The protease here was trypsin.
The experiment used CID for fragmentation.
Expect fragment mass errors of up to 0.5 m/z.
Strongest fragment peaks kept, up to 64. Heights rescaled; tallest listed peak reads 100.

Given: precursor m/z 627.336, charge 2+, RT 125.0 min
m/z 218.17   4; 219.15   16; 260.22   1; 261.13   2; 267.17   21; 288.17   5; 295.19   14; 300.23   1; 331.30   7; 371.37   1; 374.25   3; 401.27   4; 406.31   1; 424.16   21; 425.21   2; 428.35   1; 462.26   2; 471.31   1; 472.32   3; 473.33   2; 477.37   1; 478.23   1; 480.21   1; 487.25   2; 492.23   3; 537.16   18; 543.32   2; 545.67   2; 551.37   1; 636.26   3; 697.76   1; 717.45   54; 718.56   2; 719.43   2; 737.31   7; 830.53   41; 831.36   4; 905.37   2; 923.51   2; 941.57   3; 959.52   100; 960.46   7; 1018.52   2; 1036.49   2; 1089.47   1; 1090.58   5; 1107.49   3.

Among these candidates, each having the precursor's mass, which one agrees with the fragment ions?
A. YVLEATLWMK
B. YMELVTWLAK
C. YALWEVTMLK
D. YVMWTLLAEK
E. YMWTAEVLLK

The answer is B. Ion types: b and y; matched: 3 for A, 16 for B, 5 for C, 3 for D and 8 for E.

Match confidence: good
Lower-ranked matches: YMELISWLAK (speculative)
Explained peaks (top candidate):
y2: 218.17
a2: 267.17
b2: 295.19
y3: 331.30
b3: 424.16
b3 M+1: 425.21
b4: 537.16
b5: 636.26
y6: 717.45
y6 M+1: 718.56
b6-H2O: 719.43
b6: 737.31
y7: 830.53
y7 M+1: 831.36
b7: 923.51
y8-H2O: 941.57
y8: 959.52
y8 M+1: 960.46
b8-H2O: 1018.52
b8: 1036.49
y9: 1090.58
b9: 1107.49